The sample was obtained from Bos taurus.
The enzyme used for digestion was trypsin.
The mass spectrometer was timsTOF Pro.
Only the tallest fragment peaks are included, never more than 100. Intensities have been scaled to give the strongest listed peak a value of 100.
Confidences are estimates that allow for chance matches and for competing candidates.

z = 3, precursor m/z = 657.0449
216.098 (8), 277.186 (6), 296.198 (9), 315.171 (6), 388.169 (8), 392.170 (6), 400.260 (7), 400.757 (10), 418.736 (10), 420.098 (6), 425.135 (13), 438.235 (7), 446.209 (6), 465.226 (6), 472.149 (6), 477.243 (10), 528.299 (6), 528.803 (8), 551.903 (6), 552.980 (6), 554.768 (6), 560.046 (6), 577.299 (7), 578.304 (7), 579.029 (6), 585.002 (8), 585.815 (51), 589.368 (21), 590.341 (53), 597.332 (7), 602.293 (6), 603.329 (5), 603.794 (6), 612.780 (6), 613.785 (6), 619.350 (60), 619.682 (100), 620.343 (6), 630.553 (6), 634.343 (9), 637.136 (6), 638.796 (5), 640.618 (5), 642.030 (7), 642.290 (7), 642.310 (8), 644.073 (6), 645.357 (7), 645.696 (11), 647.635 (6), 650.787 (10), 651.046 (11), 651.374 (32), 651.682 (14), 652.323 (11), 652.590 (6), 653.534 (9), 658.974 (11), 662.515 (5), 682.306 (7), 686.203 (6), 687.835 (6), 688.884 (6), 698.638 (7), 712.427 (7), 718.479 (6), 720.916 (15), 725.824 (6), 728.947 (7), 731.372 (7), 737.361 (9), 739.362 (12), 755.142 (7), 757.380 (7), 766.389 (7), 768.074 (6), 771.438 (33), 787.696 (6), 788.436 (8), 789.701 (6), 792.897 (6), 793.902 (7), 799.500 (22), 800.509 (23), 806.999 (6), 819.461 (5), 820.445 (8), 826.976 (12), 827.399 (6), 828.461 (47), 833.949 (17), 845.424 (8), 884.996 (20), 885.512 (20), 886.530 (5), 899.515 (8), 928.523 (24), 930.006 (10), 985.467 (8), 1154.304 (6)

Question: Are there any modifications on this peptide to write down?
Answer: The answer is no.

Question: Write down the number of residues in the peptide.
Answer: Residue count: 17.

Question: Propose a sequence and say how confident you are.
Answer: LSINTQNKRDPLTITVR - 0.99

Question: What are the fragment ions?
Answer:
ion	m/z
b3-H2O	296.20
y7++	400.26
b9++	528.30
b9++ 13C	528.80
b10-NH3++	577.30
b10++	585.82
y5	589.37
y15+++	590.34
y16+++	619.35
y16+++ 13C	619.68
b11++	634.34
prec-H2O+++	651.05
prec-NH3+++	651.37
y12++	720.92
y13++	771.44
y7	799.50
y7 13C	800.51
y14-H2O++	819.46
y14++	828.46
y15++	885.00
y16++	928.52